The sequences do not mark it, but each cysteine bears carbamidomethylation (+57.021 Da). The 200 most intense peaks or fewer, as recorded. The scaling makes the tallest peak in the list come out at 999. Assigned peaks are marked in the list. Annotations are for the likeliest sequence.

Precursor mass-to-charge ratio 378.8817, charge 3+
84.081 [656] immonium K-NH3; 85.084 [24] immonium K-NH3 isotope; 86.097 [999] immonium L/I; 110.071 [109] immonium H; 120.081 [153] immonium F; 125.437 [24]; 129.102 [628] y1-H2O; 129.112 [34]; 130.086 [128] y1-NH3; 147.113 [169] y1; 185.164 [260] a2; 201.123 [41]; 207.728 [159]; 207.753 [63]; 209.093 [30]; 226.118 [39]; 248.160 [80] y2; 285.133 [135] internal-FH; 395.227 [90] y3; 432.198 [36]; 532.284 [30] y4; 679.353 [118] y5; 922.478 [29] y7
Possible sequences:
1. VLDKFHFTK	very high, 99%
Modified residues: none; Mass error: -0.1 ppm; Share of listed intensity explained: 89%; Cleavages seen: 6 of 8; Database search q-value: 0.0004; Measured neutral mass: 1133.623 Da

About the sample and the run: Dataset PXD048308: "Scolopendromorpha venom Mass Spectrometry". The digest was prepared with trypsin. Which instrument? Q Exactive HF.